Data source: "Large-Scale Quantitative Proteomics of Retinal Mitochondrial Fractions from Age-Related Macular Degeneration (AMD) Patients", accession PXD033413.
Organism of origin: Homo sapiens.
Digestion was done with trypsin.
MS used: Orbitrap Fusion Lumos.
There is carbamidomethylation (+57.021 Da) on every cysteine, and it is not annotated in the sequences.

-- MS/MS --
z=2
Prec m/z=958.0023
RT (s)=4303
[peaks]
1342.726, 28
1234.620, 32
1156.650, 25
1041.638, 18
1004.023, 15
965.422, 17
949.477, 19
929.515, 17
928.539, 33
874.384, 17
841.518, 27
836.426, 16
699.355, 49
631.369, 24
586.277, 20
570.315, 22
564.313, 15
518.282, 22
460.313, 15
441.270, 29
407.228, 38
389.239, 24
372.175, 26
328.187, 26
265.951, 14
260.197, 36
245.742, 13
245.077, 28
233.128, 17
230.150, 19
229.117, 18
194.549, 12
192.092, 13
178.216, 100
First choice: EDVTKDADLSPVNASIIK
Confidence: 0.99
Modifications: none | Elemental formula: C82H139N21O31 | Precursor error: -2.4 ppm | Explained intensity: 34% | Backbone bonds with an ion: 9 of 17 | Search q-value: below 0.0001 | Source protein: Multiple PDZ domain protein (MPDZ, O75970) | Protein's organism: Homo sapiens | Neutral mass: 1913.990 Da | Order not fixed by the main ion series: E1-D2, V3-K5, D6-A7, V12-A14, S15-I16, I17-K18
Fragment assignments:
245.077 → b2
260.197 → y2
460.313 → y4
570.315 → y11-NH3^2+
586.277 → b11^2+
841.518 → y8
874.384 → b8
928.539 → y9
949.477 → precursor-NH3^2+
1041.638 → y10
1156.650 → y11
1342.726 → y13